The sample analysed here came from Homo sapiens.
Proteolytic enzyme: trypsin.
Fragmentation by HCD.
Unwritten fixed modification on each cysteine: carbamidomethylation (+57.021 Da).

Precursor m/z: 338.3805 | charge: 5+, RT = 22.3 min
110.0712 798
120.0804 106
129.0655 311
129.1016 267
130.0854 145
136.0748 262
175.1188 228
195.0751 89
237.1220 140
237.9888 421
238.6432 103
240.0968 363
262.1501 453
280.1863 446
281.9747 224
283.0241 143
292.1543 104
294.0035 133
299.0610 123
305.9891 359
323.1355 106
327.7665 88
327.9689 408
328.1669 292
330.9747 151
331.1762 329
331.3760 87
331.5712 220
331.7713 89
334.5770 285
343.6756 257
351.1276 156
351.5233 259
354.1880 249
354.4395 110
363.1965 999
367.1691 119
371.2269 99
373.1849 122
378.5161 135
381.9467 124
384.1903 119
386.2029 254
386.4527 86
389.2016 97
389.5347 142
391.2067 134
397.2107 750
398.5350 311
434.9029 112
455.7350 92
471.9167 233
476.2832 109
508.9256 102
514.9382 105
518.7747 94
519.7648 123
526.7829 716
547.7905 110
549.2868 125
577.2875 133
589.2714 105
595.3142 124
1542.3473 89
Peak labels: 363.1965 y3, 110.0712 immonium H, 397.2107 y10^3, 526.7829 y9^2, 262.1501 y2, 240.0968 b2-17, 334.5770 p-18^5, 351.5233 y9^3, 175.1188 y1, 595.3142 y10^2, 367.1691 b3-18, 434.9029 y11^3, 476.2832 y4, 238.6432 y4^2
Assignment: QQQLHGERPHLTSR as its M+1 isotope
Assignment confidence: probable, 90%
Modified residues: none | Chemical formula: C70H115N27O22 | Calculated mass: 1685.8710 Da | Matched intensity: 38% | Protein: Coiled-coil domain-containing protein 137 (CCDC137, Q6PK04) | Residues: 269-282 | Species: Homo sapiens | Measured neutral mass: 1686.866 Da (M+1 peak) | Residues whose order the peaks leave open: G6-H10